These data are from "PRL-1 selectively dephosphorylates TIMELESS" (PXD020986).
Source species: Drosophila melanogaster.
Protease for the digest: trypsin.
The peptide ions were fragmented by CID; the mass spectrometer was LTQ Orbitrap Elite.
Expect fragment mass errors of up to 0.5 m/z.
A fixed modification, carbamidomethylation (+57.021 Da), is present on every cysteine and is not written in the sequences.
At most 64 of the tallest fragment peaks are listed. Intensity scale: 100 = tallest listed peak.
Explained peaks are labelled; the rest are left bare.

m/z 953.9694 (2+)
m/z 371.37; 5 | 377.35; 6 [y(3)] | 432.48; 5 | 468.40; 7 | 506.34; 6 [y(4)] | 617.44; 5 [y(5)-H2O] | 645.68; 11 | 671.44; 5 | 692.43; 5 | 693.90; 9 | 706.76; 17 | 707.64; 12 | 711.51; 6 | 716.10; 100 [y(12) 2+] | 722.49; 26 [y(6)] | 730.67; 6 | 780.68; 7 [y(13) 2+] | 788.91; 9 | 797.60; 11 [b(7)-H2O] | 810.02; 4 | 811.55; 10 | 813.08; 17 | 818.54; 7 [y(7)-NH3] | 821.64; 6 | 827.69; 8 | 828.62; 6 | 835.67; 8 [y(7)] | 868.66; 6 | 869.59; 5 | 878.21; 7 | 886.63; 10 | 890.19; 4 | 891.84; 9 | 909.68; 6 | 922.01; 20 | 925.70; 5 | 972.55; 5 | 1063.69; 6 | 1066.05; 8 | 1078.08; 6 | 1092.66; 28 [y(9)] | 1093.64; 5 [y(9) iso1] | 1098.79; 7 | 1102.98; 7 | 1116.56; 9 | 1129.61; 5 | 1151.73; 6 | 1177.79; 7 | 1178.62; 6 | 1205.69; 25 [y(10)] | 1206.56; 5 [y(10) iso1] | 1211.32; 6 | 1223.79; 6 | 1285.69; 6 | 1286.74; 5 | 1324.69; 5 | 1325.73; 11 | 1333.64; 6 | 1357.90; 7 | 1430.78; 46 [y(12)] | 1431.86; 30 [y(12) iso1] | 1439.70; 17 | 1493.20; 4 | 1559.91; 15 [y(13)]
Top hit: SFIEPQLEQLSEETEK, probability 90%
Modifications: none
Calculated mass: 1905.9208 Da
Share of listed intensity explained: 48%
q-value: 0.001
Observed mass: 1905.924 Da